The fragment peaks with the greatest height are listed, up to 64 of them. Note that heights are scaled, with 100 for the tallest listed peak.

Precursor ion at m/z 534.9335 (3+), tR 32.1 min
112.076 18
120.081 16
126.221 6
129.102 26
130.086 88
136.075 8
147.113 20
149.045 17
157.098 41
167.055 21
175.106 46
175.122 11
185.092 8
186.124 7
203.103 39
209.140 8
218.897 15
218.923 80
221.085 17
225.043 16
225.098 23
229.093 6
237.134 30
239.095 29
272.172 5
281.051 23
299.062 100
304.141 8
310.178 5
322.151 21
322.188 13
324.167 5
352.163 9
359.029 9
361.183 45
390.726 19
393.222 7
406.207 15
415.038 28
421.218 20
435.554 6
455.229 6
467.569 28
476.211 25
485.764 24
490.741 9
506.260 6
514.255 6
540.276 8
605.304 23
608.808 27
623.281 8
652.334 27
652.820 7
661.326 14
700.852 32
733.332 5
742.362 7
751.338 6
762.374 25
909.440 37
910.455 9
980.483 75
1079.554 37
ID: TTPSHVAFTK[+57.0215]DGER (confidence 90%)
Mods: carbamidomethylation on K10; Calculated mass: 1601.7798 Da; Mass error: -0.7 ppm; Explained intensity: 43%; Cleavages seen: 11 of 13; Protein: Heat shock 70 kDa protein cognate 5 (Hsc70-5, P29845); Location: 85-98; Protein's organism: Drosophila melanogaster; Observed mass: 1601.779 Da; Residues the ladder does not order: G12-E13
Fragment annotation:
120.08,imm F
175.11,a2+
175.12,y1+
185.09,b2-H2O+
203.10,b2+
304.14,int PSH-H2O
322.15,int PSH
324.17,int SHV
361.18,y3+
421.22,b8++
455.23,y7++
467.57,y12+++
476.21,y4+
490.74,y8++
540.28,y9++
605.30,b6-H2O+
608.81,y10++
652.33,y11++
661.33,y5+
700.85,y12++
742.36,y13-H2O++
762.37,y6+
909.44,y7+
980.48,y8+
1079.55,y9+

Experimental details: organism=Drosophila melanogaster. Sample conditions: material: flight muscle. The proteins had been digested by trypsin. The instrument in this experiment was Q Exactive HF; ions were fragmented by HCD.